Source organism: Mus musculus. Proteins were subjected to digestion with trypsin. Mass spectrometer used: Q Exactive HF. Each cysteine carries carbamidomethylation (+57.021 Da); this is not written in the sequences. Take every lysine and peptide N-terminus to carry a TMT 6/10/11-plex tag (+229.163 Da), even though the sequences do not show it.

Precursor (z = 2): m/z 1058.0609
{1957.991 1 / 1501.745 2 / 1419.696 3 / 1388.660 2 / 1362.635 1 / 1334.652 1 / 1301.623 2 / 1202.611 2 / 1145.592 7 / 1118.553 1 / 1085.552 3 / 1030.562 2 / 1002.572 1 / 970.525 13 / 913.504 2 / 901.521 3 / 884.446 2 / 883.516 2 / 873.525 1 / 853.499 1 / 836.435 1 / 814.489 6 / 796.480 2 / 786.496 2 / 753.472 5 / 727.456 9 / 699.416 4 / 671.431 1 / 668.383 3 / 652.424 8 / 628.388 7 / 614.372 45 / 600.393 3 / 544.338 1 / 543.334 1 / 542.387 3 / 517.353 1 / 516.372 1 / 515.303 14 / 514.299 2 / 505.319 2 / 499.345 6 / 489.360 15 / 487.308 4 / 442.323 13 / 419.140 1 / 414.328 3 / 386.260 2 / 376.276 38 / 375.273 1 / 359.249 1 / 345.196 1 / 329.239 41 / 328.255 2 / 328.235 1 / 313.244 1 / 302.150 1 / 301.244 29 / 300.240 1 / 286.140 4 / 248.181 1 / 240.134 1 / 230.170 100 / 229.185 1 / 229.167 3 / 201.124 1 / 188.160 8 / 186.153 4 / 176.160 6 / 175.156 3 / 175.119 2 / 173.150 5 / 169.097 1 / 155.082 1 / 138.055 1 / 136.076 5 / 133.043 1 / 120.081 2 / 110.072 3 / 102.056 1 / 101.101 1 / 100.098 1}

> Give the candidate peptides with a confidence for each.
VLGDLSSEDGCTYLK
Probability correct: 99%
Not ruled out: none close

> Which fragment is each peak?
Imm-E 102.056
Imm-C(cam) 133.043
Imm-Y 136.076
LS internal 201.124
whole tag 230.170
LGD internal 286.140
a(1) 301.244
b(1) 329.239
y(1)-NH3 359.249
y(1) 376.276
a(2) 414.328
SSED internal 419.140
b(2) 442.323
y(2) 489.360
b(3) 499.345
b(4) 614.372
y(3) 652.424
b(5) 727.456
y(4) 753.472
a(6) 786.496
b(6)-H2O 796.480
b(6) 814.489
a(7) 873.525
b(7)-H2O 883.516
b(7) 901.521
y(5) 913.504
y(6) 970.525
a(8) 1002.572
b(8) 1030.562
y(7) 1085.552
b(9) 1145.592
b(10) 1202.611
y(9) 1301.623
a(11) 1334.652
b(11) 1362.635
y(10) 1388.660
y(11) 1501.745

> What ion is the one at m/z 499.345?
The peak at m/z 499.345 is b(3): the first 3 residues (VLG), charge 1+.

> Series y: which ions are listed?
y1, y2, y3, y4, y5, y6, y7, y9, y10 and y11.

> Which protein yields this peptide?
Methylcrotonoyl-CoA carboxylase subunit alpha, mitochondrial (Mccc1, Q99MR8), residues 581 to 595.